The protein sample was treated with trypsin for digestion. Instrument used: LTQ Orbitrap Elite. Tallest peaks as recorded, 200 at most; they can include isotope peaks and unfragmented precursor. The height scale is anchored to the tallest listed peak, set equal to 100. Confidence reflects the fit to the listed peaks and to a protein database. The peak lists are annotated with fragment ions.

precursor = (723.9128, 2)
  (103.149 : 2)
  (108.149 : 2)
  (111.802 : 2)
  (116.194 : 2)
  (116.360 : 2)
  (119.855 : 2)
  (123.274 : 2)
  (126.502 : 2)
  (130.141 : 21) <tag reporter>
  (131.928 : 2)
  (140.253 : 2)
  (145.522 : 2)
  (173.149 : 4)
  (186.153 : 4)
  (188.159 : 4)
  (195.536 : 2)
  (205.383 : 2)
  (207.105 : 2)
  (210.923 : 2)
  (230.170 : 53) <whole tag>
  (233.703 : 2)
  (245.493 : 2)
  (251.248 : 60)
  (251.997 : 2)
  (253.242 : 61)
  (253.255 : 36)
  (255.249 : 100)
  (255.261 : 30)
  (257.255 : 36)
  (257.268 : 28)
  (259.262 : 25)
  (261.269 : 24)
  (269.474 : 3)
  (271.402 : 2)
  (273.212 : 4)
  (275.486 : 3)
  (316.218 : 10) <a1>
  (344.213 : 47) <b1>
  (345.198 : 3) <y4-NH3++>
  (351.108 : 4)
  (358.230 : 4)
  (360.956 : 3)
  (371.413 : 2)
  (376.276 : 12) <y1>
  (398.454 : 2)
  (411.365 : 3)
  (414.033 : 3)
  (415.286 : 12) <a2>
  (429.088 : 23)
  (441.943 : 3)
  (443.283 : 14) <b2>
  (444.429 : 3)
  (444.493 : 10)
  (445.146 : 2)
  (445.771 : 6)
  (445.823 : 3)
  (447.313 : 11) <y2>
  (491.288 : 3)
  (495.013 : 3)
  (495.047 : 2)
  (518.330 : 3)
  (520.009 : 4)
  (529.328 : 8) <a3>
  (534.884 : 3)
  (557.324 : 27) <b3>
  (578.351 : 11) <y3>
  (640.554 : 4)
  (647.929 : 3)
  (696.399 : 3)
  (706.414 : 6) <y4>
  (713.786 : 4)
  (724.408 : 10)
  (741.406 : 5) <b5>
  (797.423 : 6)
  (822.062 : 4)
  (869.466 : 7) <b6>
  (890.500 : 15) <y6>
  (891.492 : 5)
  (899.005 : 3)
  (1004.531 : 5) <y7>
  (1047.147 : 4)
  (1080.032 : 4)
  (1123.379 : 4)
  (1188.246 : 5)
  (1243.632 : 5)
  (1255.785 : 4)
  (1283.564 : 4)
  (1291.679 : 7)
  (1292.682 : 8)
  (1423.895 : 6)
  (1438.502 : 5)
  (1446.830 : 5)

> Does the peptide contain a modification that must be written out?
The answer is yes: a TMT 6/10/11-plex tag on the N-terminus and a TMT 6/10/11-plex tag on K9.

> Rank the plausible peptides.
1) (tmt)-NVNPSQMAK(tmt) [99%]